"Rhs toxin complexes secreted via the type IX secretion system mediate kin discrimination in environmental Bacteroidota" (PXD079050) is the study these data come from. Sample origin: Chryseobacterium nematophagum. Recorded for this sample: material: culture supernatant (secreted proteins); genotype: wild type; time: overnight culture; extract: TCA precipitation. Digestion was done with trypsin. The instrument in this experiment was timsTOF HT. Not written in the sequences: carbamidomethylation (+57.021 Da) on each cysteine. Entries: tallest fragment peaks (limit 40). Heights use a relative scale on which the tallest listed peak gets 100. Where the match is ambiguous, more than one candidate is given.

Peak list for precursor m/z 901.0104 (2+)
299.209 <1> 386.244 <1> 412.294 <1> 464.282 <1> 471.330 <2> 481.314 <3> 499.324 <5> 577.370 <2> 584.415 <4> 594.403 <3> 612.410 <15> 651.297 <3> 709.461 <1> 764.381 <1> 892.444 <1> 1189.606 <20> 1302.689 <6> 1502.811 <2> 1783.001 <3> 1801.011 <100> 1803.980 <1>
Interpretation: GKISILPSLQLSQDSSK
Match probability: 0.99
Mods: none; Backbone bonds with an ion: 8 of 16; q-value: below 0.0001; Observed mass: 1800.006 Da; Order not fixed by the main ion series: G1-I3, S8-L9, S12-K17
Peaks accounted for:
299.209,b3
386.244,b4
471.330,a5
481.314,b5-H2O
499.324,b5
584.415,a6
594.403,b6-H2O
612.410,b6
651.297,y6
709.461,b7
764.381,y7
892.444,y8
1189.606,y11
1302.689,y12
1502.811,y14
1801.011,parent